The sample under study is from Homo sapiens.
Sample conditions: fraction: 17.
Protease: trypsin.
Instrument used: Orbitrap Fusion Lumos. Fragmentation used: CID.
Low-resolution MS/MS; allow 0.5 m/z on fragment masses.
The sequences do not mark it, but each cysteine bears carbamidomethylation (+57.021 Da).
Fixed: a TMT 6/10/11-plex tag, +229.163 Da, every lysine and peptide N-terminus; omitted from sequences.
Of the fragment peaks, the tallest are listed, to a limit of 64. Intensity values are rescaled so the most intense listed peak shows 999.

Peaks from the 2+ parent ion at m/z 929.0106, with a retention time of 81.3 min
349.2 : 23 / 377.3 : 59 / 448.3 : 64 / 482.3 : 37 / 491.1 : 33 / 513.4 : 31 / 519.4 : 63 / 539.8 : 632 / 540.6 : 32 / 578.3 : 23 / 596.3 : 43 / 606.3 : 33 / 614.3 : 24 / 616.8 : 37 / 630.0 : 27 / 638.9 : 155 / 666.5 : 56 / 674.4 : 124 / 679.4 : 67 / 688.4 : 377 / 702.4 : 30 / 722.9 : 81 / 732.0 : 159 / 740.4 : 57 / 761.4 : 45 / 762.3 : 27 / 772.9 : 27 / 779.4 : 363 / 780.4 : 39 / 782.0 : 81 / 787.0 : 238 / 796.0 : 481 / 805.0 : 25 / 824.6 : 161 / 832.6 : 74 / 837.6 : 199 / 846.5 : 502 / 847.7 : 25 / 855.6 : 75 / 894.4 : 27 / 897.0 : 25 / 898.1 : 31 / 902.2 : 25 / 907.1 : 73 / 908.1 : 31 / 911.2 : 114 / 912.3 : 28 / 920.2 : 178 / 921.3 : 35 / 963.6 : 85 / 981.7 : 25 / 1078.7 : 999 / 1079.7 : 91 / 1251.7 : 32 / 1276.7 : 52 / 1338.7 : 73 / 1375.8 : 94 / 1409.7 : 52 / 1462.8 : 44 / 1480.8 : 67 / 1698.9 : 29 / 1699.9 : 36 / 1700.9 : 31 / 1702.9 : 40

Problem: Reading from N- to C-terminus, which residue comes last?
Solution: F = phenylalanine.

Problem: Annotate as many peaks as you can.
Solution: 482.3 [y4], 779.4 [y7 +PTV], 894.4 [y8 +D], 1251.7 [y9 +K], 1338.7 [y10 +S], 1409.7 [y11 +A], 1480.8 [y12 +A], 377.3 [b1 +F], 448.3 [b2 +A], 519.4 [b3 +A], 606.3 [b4 +S], 963.6 [b5 +K], 1078.7 [b6 +D], 539.8 [b6²⁺], 1276.7 [b8 +PT], 638.9 [b8²⁺], 1375.8 [b9 +V], 688.4 [b9²⁺], 796.0 [b11²⁺ +SQ], 846.5 [b12²⁺ +T], 761.4 [y7-H2O], 722.9 [b10-H2O²⁺], 787.0 [b11-H2O²⁺], 837.6 [b12-H2O²⁺], 349.2 [a1], 578.3 [a4], 732.0 [b10²⁺ or y12-H2O²⁺], 920.2 [p-H2O²⁺], 780.4 [y7 iso1], 1079.7 [b6 iso1]

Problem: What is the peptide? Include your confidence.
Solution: FAASKDPTVSQTF, 0.99

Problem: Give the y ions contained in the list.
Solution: y4, y7, y8, y9, y10, y11 and y12.